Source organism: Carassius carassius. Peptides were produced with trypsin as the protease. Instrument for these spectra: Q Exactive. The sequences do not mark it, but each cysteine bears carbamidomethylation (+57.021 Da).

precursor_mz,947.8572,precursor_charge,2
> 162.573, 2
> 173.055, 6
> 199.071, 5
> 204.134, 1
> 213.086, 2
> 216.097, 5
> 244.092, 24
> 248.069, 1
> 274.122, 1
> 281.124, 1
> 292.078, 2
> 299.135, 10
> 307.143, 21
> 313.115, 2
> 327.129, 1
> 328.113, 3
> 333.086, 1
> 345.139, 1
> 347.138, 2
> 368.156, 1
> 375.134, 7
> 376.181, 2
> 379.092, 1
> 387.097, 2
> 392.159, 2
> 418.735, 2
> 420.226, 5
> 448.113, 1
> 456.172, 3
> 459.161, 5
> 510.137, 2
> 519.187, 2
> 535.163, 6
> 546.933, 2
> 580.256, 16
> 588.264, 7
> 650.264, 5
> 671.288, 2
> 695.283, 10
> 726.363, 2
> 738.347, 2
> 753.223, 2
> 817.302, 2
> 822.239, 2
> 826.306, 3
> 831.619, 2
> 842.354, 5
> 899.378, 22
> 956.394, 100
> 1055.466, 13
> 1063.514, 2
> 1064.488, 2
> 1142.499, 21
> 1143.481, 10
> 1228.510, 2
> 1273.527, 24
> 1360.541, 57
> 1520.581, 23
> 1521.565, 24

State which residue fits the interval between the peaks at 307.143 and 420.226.
That is a gap of 113.083, so it matches leucine or isoleucine (L/I) (residue mass 113.084).

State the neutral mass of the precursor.
It is 1893.700 Da, since (m/z − 1.00728) × 2 gives that value.

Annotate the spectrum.
173.055 = b2, 216.097 = a3, 244.092 = b3, 248.069 = internal CS, 274.122 = internal CI, 307.143 = y2, 327.129 = b4-CH4SO, 420.226 = y3, 580.256 = y4, 695.283 = y5, 753.223 = b7, 817.302 = y14-H2O++, 822.239 = b8-H2O, 826.306 = y14++, 842.354 = y6, 899.378 = y7, 956.394 = y8, 1055.466 = y9, 1142.499 = y10

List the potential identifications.
N[Deamidated]GAM[Oxidation]CSDSVGGFDCICK [98%]

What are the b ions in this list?
b2, b3 and b7.

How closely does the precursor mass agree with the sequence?
The calculated m/z is 947.8574, so the error is -0.2 ppm.

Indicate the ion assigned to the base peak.
Ion y8 is the peak at m/z 956.394: the last 8 residues (GGFDCICK), charge 1+.